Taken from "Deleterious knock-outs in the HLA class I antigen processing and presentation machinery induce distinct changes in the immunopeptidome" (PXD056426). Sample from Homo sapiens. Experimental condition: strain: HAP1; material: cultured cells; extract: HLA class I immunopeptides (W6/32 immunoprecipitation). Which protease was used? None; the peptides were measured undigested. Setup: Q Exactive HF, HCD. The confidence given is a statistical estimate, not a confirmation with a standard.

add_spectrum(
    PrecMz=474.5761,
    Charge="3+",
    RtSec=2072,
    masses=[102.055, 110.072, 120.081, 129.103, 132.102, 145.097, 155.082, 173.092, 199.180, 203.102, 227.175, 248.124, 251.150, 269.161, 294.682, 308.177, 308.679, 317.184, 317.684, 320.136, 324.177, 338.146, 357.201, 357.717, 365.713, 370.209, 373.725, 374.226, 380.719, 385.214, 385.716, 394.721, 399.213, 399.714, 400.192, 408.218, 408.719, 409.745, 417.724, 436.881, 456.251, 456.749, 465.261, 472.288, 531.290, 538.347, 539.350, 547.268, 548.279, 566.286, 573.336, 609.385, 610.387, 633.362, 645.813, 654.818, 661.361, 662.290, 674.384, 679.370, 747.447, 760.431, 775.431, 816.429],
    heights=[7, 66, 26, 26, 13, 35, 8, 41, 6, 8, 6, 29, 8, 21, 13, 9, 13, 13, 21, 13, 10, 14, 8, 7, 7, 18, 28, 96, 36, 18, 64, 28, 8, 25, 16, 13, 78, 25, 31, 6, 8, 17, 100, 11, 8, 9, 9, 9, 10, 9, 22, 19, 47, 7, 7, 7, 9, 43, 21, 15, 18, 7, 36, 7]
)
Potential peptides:
1. RENFDTKRNEL - highly likely
PTMs: none; Molecular formula: C59H96N20O21; Calculated monoisotopic mass: 1420.7059 Da; Precursor mass error: +0.4 ppm; Cleavages seen: 5 of 10; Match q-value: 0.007; Source protein: EF-hand calcium-binding domain-containing protein 7 (EFCAB7, A8K855); Position in protein: 449-459; Precursor neutral mass: 1420.706 Da; Residues the ladder does not order: R1-N3, T6-K7, R8-E10
Peak assignments: E immonium (102.055) | F immonium (120.081) | y1 (132.102) | y6 2+ (380.719) | b3 (400.192) | y4 (531.290) | b4 (547.268) | b10 2+ (645.813) | b5 (662.290) | y6 (760.431)